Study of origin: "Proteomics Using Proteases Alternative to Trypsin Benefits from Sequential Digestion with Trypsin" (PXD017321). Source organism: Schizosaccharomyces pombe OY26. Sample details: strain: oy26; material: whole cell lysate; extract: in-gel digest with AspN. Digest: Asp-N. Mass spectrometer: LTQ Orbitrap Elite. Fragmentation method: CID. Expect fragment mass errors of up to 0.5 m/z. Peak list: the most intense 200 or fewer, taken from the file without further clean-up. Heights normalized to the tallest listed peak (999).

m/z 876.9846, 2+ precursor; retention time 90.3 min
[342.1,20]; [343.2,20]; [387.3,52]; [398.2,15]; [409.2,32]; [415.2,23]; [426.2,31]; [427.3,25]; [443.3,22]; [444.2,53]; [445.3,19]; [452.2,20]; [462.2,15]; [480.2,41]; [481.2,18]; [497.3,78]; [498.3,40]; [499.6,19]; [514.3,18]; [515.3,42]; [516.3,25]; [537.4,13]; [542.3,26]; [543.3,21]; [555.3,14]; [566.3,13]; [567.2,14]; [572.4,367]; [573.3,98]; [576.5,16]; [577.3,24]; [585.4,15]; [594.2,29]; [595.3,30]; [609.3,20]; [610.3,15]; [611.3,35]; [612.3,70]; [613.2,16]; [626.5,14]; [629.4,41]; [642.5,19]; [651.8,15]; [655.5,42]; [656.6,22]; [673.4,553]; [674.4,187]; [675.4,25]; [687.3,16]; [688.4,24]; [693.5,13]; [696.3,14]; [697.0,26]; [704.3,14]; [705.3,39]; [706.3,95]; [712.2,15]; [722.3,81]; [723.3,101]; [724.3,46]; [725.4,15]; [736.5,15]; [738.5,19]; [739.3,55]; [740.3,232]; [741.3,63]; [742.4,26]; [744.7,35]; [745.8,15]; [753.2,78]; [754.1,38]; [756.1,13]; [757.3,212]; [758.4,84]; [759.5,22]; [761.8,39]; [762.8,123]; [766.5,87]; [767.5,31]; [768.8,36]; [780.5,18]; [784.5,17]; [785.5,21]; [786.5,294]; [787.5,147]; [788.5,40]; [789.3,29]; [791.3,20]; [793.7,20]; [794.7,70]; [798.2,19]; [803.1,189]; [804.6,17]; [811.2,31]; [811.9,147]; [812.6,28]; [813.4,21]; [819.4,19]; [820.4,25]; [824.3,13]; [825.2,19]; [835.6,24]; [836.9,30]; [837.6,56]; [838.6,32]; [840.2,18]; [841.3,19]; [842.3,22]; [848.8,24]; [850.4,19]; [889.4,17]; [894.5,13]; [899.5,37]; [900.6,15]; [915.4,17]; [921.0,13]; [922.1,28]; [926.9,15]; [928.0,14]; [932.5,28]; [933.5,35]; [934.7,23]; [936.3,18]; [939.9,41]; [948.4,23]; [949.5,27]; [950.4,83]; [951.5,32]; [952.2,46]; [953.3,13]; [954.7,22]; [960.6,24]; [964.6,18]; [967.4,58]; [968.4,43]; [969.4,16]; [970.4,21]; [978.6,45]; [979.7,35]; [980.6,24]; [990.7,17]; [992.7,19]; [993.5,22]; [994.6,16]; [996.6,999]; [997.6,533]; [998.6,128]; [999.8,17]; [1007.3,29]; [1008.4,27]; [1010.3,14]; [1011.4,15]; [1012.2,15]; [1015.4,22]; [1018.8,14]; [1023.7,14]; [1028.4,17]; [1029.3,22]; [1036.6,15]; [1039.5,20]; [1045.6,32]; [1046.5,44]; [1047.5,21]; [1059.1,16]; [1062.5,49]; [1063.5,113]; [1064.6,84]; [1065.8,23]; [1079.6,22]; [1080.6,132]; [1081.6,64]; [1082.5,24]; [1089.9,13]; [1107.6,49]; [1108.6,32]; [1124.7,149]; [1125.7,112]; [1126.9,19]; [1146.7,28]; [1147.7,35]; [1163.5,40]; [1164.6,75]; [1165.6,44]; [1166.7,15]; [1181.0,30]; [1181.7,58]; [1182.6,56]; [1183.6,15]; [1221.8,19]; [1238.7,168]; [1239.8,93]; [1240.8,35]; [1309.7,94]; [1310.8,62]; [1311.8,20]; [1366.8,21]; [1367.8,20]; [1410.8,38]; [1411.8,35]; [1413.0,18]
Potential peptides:
1. DNLTANQPLLTGQRVL [confident]
Error: +0.9 ppm; Explained intensity: 57%; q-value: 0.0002; Organism: Schizosaccharomyces pombe; Precursor neutral mass: 1751.955 Da; Order not fixed by the main ion series: D1-N2, G12-Q13, R14-L16
Matched peaks: {"387.3": "y3", "572.4": "y5", "673.4": "y6", "786.5": "y7", "899.5": "y8", "996.6": "y9", "1124.7": "y10", "1238.7": "y11", "1309.7": "y12", "1410.8": "y13", "762.8": "y14(2+)", "343.2": "b3", "444.2": "b4", "629.4": "b6", "757.3": "b7", "967.4": "b9", "1080.6": "b10", "1181.7": "b11", "426.2": "b4-H2O", "611.3": "b6-H2O", "612.3": "b6-NH3", "739.3": "b7-H2O", "740.3": "b7-NH3", "949.5": "b9-H2O", "950.4": "b9-NH3", "1062.5": "b10-H2O", "1063.5": "b10-NH3", "1164.6": "b11-NH3", "445.3": "b4 M+1", "573.3": "y5 M+1", "613.2": "b6-NH3 M+1", "674.4": "y6 M+1", "741.3": "b7-NH3 M+1", "758.4": "b7 M+1", "787.5": "y7 M+1", "900.6": "y8 M+1", "951.5": "b9-NH3 M+1", "968.4": "b9 M+1", "997.6": "y9 M+1", "1064.6": "b10-NH3 M+1", "1081.6": "b10 M+1", "1125.7": "y10 M+1", "1165.6": "b11-NH3 M+1", "1239.8": "y11 M+1", "1310.8": "y12 M+1", "1411.8": "y13 M+1"}